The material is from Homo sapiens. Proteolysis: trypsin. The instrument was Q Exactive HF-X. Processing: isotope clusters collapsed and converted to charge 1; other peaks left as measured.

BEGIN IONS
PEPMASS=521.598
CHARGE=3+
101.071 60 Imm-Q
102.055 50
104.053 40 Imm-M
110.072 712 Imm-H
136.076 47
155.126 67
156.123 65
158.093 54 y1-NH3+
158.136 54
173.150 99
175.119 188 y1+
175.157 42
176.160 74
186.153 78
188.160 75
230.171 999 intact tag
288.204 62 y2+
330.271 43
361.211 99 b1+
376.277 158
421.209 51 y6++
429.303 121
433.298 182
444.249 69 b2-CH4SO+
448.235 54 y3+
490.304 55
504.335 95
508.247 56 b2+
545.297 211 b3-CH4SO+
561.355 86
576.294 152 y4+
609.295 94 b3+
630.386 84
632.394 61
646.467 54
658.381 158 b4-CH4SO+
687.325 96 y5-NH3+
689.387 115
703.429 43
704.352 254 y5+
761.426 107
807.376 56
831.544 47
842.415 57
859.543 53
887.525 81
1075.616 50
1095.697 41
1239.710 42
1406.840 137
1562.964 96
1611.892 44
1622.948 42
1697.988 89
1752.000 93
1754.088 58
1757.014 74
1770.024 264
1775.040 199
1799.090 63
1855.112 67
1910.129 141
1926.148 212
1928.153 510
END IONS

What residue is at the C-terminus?
R = arginine.

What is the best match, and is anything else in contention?
(tmt)-MM(ox)TLHQQC(cam)IR [95%]

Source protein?
Elongin-A (ELOA, Q14241), residues 548 to 557.

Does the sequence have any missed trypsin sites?
None.